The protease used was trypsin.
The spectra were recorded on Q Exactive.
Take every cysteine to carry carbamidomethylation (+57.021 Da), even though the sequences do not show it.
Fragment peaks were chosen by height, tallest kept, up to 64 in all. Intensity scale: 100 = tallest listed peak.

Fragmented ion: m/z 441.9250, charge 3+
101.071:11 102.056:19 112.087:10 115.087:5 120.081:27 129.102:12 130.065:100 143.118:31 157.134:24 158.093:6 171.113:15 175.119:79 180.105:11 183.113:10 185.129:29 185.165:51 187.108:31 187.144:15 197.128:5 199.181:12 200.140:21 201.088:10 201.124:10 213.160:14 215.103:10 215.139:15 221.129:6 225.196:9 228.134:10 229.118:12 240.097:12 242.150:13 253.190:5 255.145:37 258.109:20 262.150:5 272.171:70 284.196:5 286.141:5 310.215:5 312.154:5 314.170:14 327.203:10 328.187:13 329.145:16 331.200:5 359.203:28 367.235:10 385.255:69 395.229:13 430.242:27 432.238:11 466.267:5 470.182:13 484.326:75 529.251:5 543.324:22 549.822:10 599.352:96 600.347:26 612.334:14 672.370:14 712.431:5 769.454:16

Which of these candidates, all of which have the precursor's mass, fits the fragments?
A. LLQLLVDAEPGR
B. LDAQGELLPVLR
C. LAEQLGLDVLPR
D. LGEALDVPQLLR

C
The number of matched b and y ions is 1 for A, 3 for B, 10 for C and 2 for D.

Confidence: near certain, 99%
Marked peaks:
175.119	y1
272.171	y2
385.255	y3
484.326	y4
599.352	y5
712.431	y6
769.454	y7
185.129	b2
314.170	b3
612.334	b6
158.093	y1-NH3
255.145	y2-NH3
157.134	a2
143.118	int. LG-CO
171.113	int. LG
185.165	int. VL-CO
187.108	int. DV-CO
201.088	int. AE
201.124	int. LD-CO
213.160	int. VL
215.103	int. DV
229.118	int. LD
240.097	int. EQ-H2O
242.150	int. QL
258.109	int. EQ
284.196	int. LGL
286.141	int. GLD
310.215	int. VLP
328.187	int. LDV
329.145	int. AEQ
101.071	immonium Q
102.056	immonium E
112.087	immonium R-NH3
Further peaks fit a co-eluting peptide: NLVAAALEIAPSR/3 at m/z 442.26, with b2 228.134, y2 262.150, b3 327.203, y3 359.203, y4 430.242, y5 543.324, y6 672.370